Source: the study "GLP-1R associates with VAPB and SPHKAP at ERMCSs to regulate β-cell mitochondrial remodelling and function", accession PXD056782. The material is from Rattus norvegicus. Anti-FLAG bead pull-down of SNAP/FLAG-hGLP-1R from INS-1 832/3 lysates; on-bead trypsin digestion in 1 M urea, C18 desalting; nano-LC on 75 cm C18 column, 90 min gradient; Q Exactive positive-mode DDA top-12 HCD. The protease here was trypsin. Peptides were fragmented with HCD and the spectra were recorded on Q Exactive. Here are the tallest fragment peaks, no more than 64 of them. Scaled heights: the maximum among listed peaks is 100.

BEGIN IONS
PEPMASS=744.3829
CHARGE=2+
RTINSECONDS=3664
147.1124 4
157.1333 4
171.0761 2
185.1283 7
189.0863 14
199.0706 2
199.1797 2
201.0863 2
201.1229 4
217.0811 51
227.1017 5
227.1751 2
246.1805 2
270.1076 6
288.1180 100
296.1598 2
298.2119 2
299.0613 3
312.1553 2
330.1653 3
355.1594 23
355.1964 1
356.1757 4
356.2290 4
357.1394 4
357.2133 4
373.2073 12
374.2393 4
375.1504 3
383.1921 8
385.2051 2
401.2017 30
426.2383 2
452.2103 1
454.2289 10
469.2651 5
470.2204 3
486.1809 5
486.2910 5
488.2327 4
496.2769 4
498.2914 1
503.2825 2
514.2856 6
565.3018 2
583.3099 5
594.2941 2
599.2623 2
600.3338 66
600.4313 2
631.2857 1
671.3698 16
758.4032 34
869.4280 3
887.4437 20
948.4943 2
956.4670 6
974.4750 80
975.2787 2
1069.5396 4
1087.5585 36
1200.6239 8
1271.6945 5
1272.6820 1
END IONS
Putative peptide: SEALLSESAPEQVK (prob. 0.99)
Modified residues: none
Formula: C63H106N16O25
Monoisotopic mass: 1486.7515 Da
Mass error: -0.2 ppm
Intensity explained: 90%
Organism: Rattus norvegicus
Residues whose order the peaks leave open: S1-E2
Explained peaks: 147.1124 = y1 | 157.1333 = internal-AL-CO | 185.1283 = internal-AL | 189.0863 = a2 | 199.0706 = b2-H2O | 199.1797 = internal-LL-CO | 201.0863 = internal-EA | 201.1229 = internal-LS | 217.0811 = b2 | 227.1017 = internal-PE | 227.1751 = internal-LL | 246.1805 = y2 | 270.1076 = b3-H2O | 288.1180 = b3 | 298.2119 = internal-ALL | 312.1553 = internal-LSE-H2O | 330.1653 = internal-LSE | 355.1594 = internal-PEQ | 356.2290 = y3-H2O | 357.2133 = y3-NH3 | 373.2073 = a4 | 374.2393 = y3 | 375.1504 = internal-SESA | 383.1921 = b4-H2O | 401.2017 = b4 | 454.2289 = internal-PEQV | 486.2910 = a5 | 496.2769 = b5-H2O | 503.2825 = y4 | 514.2856 = b5 | 583.3099 = b6-H2O | 600.3338 = y5 | 671.3698 = y6 | 758.4032 = y7 | 869.4280 = y8-H2O | 887.4437 = y8 | 956.4670 = y9-H2O | 974.4750 = y9 | 1069.5396 = y10-H2O | 1087.5585 = y10